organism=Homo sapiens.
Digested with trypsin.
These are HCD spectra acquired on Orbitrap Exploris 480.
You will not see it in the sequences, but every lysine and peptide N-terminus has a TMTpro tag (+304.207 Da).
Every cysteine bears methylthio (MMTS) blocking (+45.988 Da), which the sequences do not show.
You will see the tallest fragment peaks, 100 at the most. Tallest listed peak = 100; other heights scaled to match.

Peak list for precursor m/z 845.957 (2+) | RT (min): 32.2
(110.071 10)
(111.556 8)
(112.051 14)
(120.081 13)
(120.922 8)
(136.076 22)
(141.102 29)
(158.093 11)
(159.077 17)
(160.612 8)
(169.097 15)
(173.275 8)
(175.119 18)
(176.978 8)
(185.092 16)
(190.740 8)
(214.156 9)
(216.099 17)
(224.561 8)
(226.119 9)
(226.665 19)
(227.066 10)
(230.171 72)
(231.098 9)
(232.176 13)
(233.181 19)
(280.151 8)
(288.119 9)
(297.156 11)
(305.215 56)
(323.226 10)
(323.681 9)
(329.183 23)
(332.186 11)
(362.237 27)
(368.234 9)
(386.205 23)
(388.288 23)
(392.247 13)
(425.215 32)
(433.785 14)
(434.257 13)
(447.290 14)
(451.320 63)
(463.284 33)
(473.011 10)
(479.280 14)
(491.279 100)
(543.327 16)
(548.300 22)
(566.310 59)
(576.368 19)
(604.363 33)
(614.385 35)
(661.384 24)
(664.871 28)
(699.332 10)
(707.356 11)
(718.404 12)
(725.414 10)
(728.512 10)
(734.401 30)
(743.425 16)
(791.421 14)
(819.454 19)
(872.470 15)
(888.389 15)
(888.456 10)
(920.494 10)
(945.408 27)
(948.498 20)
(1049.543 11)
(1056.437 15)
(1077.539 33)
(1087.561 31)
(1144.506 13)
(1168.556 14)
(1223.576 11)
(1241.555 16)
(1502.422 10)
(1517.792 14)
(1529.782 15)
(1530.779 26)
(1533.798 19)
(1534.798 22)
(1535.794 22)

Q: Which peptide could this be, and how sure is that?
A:
- GEIGGTEEYK | 99%

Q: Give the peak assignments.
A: 491.279 b2; 451.320 y1; 305.215 cleaved tag; 614.385 y2; 604.363 b3; 463.284 a2; 1077.539 b8; 1087.561 y7; 362.237 b1; 661.384 b4; 329.183 internal IGGT; 136.076 immonium Y; 948.498 b7; 819.454 b6; 576.368 a3; 216.099 internal GGT; 743.425 y3; 872.470 y4; 718.404 b5; 1049.543 a8; 725.414 y3-H2O; 288.119 internal GTE

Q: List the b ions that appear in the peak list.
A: b1, b2, b3, b4, b5, b6, b7 and b8.

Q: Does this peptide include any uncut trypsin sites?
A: There are none.

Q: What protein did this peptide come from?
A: ATP-citrate synthase (ACLY, P53396), residues 717 to 726.